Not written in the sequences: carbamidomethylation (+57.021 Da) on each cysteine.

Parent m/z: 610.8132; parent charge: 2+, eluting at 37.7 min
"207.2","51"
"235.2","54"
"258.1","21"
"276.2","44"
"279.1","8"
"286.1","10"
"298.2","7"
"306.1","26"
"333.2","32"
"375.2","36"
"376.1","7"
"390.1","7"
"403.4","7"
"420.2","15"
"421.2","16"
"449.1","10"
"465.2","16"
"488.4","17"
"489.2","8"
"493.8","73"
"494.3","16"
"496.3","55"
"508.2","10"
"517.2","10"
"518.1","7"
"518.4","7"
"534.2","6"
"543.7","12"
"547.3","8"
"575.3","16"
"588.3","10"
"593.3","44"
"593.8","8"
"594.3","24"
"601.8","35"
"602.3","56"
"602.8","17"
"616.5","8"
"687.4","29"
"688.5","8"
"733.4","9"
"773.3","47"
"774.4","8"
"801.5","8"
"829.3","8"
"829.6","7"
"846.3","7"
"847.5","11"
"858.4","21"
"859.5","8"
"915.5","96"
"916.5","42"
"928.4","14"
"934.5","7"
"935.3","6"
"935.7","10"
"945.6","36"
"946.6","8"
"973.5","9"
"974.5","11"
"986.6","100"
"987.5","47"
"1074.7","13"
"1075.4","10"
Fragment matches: y2 +EK at 276.2, y3 +V at 375.2, y4 +L at 488.4, y5 +Q at 616.5, y6 +A at 687.4, y7 +N at 801.5, y8 +G at 858.4, y9 +G at 915.5, y10 +A at 986.6, y10++ at 493.8, y11++ +Y at 575.3, b2 +AY at 235.2, b3 +A at 306.1, b5 +GG at 420.2, b6 +N at 534.2, b8 +AQ at 733.4, b10 +LV at 945.6, b11 +E at 1074.7, y2-H2O at 258.1, b6-NH3 at 517.2, b7-NH3 at 588.3, b9-NH3 at 829.3, b10-NH3 at 928.4, a2 at 207.2, prec-H2O++ at 601.8, y3 isotope at 376.1, y6 isotope at 688.5, y8 isotope at 859.5, y9 isotope at 916.5, b10 isotope at 946.6, y10 isotope at 987.5
What it could be:
1. AYAGGNAQLVEK, 99%
Mods: none; Monoisotopic mass: 1219.6197 Da; Precursor mass error: -6.4 ppm; Bonds covered: 11 of 11; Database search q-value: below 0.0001; Protein: 5'-nucleotidase (AB1Y20_017435, A0AB34JMN9); Precursor neutral mass: 1219.612 Da

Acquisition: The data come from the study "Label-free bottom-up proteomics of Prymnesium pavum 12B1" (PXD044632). The sample was taken from Prymnesium parvum. The digestion used trypsin. Tandem mass spectra were obtained on Orbitrap Fusion by means of CID fragmentation. Expect fragment mass errors of up to 0.5 m/z.